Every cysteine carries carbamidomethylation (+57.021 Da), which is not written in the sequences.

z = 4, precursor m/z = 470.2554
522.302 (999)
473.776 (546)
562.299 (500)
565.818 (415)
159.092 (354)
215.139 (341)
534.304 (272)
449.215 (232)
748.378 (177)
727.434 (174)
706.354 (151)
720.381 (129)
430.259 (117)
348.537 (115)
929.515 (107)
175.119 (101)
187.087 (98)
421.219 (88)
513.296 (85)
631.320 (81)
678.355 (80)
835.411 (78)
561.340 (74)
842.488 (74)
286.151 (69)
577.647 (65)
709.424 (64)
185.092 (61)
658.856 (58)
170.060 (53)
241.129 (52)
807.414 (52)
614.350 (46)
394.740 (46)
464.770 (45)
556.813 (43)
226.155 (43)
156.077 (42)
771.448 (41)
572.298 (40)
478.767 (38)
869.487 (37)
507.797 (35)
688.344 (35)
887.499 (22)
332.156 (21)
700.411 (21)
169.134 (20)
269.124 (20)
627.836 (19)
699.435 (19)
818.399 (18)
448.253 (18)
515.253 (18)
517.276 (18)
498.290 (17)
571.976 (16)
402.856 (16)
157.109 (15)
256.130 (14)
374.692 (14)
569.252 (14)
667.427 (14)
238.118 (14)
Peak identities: 175.119: y(1) +R | 448.253: y(4) +VSS | 561.340: y(5) +L | 394.740: y(7)²⁺ +AR | 430.259: y(8)²⁺ +A | 473.776: y(9)²⁺ +S | 522.302: y(10)²⁺ +P | 348.537: y(10)³⁺ | 565.818: y(11)²⁺ +S | 658.856: y(12)²⁺ +W | 286.151: b(2) +RE | 449.215: b(3) +Y | 562.299: b(4) +L | 748.378: b(5) +W | 374.692: b(5)²⁺ | 835.411: b(6) +S | 157.109: y(1)-H2O | 332.156: y(3)-NH3 | 700.411: y(6)-NH3 | 771.448: y(7)-NH3 | 842.488: y(8)-NH3 | 929.515: y(9)-NH3 | 464.770: y(9)-H2O²⁺ | 513.296: y(10)-H2O²⁺ | 556.813: y(11)-H2O²⁺ | 269.124: b(2)-NH3 | 421.219: a(3) | 534.304: a(4) | 720.381: a(5) | 807.414: a(6) | 185.092: SP internal | 238.118: PSA-H2O internal | 256.130: PSA internal | 159.092: imm. W
Putative peptide: REYLWSPSAARLVSSR
Chance of being right: 99%
Calculated monoisotopic mass: 1876.9908 Da
Error: +0.9 ppm
Bonds covered: 11 of 15
Source protein: Neuropilin-2 (Nrp2, O35375)
Protein positions: 456-471
Residues whose order the peaks leave open: R1-E2, A10-R11, V13-S15

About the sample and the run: Keep in mind that nobody digested this sample with a protease before measuring it. Measurements were performed with Q Exactive as the instrument.